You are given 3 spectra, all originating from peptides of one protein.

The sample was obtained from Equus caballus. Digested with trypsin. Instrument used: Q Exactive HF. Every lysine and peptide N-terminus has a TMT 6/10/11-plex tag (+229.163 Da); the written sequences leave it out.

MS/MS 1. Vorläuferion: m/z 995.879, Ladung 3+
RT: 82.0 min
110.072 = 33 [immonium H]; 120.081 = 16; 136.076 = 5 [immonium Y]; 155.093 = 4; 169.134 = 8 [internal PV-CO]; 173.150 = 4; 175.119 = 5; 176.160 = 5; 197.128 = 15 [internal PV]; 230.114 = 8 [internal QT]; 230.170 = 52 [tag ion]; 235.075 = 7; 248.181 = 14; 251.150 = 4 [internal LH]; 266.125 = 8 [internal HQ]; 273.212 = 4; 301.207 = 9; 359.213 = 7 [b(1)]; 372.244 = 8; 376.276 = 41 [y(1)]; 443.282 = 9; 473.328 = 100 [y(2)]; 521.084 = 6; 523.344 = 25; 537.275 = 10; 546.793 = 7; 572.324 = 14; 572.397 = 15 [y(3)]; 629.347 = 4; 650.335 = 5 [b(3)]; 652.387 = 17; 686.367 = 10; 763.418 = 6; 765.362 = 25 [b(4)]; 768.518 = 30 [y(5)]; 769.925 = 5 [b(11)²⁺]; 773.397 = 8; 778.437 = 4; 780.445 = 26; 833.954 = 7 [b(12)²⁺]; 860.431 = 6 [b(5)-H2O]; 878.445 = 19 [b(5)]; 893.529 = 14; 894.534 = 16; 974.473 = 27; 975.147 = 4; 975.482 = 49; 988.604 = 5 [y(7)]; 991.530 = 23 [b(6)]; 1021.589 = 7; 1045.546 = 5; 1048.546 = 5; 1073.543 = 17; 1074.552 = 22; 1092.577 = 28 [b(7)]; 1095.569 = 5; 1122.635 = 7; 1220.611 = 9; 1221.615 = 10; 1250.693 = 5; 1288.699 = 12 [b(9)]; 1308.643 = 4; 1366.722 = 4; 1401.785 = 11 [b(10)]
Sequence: EYQDLLTPVLHQTTEGYPVVPK
ID confidence: almost certain

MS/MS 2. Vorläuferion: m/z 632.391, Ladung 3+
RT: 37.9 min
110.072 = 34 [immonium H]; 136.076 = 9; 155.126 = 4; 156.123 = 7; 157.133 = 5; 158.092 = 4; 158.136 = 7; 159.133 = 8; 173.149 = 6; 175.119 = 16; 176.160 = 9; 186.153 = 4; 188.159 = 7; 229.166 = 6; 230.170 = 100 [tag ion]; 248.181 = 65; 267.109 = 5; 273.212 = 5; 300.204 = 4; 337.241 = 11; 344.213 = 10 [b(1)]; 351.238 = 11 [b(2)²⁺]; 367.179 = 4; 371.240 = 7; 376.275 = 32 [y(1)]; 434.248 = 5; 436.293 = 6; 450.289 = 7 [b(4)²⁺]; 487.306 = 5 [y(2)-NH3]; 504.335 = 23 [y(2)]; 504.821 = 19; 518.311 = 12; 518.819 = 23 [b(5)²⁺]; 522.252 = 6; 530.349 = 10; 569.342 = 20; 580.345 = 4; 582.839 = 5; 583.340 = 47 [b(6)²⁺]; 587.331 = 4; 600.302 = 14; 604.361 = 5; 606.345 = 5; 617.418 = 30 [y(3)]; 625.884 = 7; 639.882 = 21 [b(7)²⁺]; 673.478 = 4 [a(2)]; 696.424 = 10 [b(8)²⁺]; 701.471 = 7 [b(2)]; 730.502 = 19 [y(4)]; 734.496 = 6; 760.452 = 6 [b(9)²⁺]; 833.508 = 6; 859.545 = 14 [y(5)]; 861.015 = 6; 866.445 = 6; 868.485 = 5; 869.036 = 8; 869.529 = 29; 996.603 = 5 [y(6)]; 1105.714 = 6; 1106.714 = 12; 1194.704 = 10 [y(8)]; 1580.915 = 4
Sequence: NKPTHEILQK
ID confidence: almost certain

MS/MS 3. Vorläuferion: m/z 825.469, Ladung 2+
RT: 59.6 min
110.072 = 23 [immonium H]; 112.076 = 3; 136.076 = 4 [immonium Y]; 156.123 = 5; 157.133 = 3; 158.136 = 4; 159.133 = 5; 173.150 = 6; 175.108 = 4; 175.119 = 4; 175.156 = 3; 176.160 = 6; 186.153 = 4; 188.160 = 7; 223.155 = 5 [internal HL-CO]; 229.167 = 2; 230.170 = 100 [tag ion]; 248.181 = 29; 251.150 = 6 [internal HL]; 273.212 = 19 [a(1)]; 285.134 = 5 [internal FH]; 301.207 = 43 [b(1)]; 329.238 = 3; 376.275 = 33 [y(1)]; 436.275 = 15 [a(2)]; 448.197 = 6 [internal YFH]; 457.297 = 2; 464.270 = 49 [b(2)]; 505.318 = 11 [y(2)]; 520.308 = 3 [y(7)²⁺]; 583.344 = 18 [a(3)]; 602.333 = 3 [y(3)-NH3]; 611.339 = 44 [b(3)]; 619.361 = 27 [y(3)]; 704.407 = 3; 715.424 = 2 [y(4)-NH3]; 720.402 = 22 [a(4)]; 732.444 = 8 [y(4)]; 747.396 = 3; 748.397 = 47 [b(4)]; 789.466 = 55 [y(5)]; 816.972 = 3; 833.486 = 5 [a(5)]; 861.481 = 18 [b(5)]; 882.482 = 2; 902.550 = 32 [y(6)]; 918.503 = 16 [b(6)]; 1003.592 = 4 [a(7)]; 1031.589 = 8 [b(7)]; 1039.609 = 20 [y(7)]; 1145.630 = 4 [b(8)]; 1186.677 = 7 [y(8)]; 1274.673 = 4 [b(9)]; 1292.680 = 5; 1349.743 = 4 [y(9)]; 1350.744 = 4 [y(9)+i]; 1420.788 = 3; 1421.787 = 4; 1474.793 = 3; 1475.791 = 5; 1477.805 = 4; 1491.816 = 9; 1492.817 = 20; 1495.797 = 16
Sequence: AYFHLGINEK
ID confidence: almost certain

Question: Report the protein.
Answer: Phosphorylase b kinase regulatory subunit (PHKB, F7CHY6).

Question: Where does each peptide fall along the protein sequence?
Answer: EYQDLLTPVLHQTTEGYPVVPK (396-417), AYFHLGINEK (546-555), NKPTHEILQK (730-739).

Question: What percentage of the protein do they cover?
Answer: 42 of its 1102 residues (4%).